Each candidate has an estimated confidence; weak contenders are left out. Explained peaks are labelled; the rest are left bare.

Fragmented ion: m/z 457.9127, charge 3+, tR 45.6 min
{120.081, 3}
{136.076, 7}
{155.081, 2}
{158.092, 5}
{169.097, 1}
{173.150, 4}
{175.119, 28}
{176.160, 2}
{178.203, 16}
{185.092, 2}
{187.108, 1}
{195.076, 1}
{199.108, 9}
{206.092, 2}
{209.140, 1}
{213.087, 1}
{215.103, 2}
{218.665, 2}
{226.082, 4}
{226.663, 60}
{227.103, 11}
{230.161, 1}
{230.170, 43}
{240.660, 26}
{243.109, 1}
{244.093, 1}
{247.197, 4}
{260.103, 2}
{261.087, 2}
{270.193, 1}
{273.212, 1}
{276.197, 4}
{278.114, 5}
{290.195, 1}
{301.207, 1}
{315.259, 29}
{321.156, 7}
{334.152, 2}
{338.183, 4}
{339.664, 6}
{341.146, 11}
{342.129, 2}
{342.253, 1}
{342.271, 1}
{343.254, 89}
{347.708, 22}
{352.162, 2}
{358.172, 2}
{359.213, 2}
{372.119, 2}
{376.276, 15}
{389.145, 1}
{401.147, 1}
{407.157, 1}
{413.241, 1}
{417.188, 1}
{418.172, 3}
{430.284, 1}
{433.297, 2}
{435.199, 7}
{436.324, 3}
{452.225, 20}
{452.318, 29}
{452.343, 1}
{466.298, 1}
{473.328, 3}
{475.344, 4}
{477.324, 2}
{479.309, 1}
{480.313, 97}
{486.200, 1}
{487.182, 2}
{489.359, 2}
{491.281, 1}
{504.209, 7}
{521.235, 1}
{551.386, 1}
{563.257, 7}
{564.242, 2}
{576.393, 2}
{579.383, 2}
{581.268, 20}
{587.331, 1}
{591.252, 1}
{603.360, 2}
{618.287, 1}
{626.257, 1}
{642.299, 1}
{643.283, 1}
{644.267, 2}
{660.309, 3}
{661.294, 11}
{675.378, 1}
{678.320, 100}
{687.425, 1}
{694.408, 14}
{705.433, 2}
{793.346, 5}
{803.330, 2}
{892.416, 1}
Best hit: unassigned

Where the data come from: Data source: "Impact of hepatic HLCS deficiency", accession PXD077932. The sample derives from Mus musculus. Digestion enzyme: trypsin. Data were collected with HCD fragmentation on Orbitrap Fusion Lumos.